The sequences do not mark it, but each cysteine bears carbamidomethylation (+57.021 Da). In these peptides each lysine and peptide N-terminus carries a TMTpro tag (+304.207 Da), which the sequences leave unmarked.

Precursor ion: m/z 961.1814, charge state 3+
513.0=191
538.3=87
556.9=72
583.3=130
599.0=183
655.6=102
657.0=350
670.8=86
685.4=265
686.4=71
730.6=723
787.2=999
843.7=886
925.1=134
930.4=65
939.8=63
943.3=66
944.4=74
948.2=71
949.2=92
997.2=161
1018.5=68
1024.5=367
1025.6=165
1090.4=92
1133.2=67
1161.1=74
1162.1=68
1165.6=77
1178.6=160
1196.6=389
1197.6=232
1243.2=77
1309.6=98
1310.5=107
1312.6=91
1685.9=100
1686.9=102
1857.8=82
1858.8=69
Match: AVANETGAFFFLIN(+0.98)GPEIM(+15.99)SK - fairly confident
Modifications: deamidation on N14 and oxidation on M19
Calculated mass: 2880.5229 Da
Share of listed intensity explained: 82%
Bond coverage: 9 of 20
From protein: Transitional endoplasmic reticulum ATPase (VCP, P55072)
Position in protein: 257-277
Protein's organism: Homo sapiens
Order not fixed by the main ion series: A1-A8, N14-G15, P16-I18, S20-K21
Explained peaks: 538.3 y_2, 685.4 y_3, 1024.5 y_6, 513.0 y_6^2, 1196.6 y_8, 599.0 y_8^2, 1309.6 y_9, 655.6 y_9^2, 1018.5 b_8, 1165.6 b_9, 583.3 b_9^2, 1312.6 b_10, 657.0 b_10^2, 730.6 b_11^2, 787.2 b_12^2, 1685.9 b_13, 843.7 b_13^2, 1857.8 b_15, 1178.6 y_8-18, 930.4 b_7-17, 686.4 y_3 isotope, 1025.6 y_6 isotope, 1197.6 y_8 isotope, 1686.9 b_13 isotope, 1858.8 b_15 isotope

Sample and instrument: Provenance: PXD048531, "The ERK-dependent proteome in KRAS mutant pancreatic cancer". Taxon: Homo sapiens. Sample details: material: cultured cells; health: pancreatic ductal adenocarcinoma (KRAS mutant); extract: total peptides (global proteome); multiplexed conditions: SCH772984 1 uM vs vehicle (DMSO), 1 h and 24 h; fraction: 15. Protein digestion was performed with trypsin. Spectra were recorded on Orbitrap Fusion Lumos using CID fragmentation. Fragment tolerance: 0.5 m/z.